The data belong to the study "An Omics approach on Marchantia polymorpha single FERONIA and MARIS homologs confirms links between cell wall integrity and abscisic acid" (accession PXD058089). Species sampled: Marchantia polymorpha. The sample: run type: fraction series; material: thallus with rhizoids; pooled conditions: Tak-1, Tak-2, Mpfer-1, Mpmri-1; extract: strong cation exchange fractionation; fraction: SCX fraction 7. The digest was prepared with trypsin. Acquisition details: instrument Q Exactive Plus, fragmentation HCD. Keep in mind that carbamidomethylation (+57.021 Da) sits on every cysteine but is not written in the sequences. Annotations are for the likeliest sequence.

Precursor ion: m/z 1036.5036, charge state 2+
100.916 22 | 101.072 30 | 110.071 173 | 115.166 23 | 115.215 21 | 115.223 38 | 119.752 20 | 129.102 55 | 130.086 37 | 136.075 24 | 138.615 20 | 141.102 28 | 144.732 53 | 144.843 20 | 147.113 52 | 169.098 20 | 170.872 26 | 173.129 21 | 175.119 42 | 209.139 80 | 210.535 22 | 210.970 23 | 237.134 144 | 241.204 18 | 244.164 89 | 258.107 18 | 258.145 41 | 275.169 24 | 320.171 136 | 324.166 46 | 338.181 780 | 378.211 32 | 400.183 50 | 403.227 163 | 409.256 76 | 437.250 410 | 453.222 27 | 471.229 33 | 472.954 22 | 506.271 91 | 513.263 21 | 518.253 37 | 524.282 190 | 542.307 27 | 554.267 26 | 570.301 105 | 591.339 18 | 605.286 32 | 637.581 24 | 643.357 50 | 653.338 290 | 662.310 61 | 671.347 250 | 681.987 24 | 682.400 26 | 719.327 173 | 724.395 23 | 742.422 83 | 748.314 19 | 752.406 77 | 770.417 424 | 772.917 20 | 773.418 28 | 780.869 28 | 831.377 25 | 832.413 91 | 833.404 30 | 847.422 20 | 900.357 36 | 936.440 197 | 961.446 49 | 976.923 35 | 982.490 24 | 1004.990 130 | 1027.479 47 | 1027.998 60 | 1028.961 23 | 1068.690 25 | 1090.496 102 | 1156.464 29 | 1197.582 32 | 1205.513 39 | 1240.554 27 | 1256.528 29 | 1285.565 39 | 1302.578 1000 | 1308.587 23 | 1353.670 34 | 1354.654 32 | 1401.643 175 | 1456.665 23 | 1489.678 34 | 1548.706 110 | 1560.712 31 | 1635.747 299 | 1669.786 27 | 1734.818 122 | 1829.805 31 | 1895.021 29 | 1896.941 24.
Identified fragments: 147.113 = y1+; 275.169 = y2+; 403.227 = y4+; 518.253 = y5+; 605.286 = y6+; 662.310 = y7+; 719.327 = y8+; 832.413 = y9+; 961.446 = y10+; 1090.496 = y11+; 1205.513 = y12+; 1302.578 = y13+; 1401.643 = y14+; 1548.706 = y15+; 1635.747 = y16+; 1734.818 = y17+; 936.440 = y18++; 338.181 = b3+; 437.250 = b4+; 524.282 = b5+; 671.347 = b6+; 770.417 = b7+; 982.490 = b9+; 1353.670 = b12+; 1669.786 = b16+; 129.102 = y1-H2O+; 130.086 = y1-NH3+; 258.145 = y2-NH3+; 1285.565 = y13-NH3+; 320.171 = b3-H2O+; 506.271 = b5-H2O+; 653.338 = b6-H2O+; 752.406 = b7-H2O+; 173.129 = a2+; 409.256 = a4+; 643.357 = a6+; 742.422 = a7+; 1027.479 = parent-H2O++; 1027.998 = parent-NH3++; 209.139 = int HV-CO; 237.134 = int HV; 324.166 = int HVS; 101.072 = immonium Q; 110.071 = immonium H
Best match: SIHVSFVPDEEIGGSDGAQK
Probability: 99%
Modified residues: none
Share of listed intensity explained: 79%
Backbone bonds with an ion: 17 of 19
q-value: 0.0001
Protein: N-acyl-aliphatic-L-amino acid amidohydrolase (AXG93_2175s1230, A0A176W631)
Residues: 175-194
Organism: Marchantia polymorpha